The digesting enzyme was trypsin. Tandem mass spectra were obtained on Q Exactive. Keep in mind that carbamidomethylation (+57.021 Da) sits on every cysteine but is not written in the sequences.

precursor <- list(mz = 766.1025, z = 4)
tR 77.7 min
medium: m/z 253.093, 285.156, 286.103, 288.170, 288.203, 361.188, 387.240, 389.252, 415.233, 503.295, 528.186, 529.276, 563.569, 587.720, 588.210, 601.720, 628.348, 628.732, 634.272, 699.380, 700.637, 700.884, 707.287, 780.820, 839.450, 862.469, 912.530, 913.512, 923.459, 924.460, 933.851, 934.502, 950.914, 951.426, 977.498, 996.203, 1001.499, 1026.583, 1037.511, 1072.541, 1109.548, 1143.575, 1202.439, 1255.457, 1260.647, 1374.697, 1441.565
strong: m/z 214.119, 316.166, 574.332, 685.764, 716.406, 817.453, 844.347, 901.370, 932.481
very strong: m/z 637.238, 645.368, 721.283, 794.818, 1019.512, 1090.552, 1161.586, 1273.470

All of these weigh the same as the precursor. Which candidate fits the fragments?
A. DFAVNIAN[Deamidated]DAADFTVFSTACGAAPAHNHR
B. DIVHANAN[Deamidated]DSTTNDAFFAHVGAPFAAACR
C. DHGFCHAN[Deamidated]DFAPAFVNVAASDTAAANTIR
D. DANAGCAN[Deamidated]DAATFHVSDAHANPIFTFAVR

Candidate C: DHGFCHAN[Deamidated]DFAPAFVNVAASDTAAANTIR.

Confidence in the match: strong, 90%
Peaks accounted for: internal VN 214.119; b2 253.093; internal NVA 285.156; y2 288.203; internal FAP 316.166; internal FVN 361.188; y3 389.252; internal PAFV 415.233; y4 503.295; b9²⁺ 528.186; internal PAFVN 529.276; y5 574.332; b10²⁺ 601.720; internal PAFVNV 628.348; b17³⁺ 634.272; b11²⁺ 637.238; y6 645.368; b12²⁺ 685.764; y7-NH3 699.380; y7 716.406; b13²⁺ 721.283; b14²⁺ 794.818; y8 817.453; b15²⁺ 844.347; b16²⁺ 901.370; y9 932.481; b17²⁺ 950.914; y10-H2O 1001.499; y10 1019.512; y11-H2O 1072.541; y11 1090.552; y12-H2O 1143.575; y12 1161.586; b10 1202.439; b11-H2O 1255.457; y13 1260.647; b11 1273.470; y14 1374.697; b13 1441.565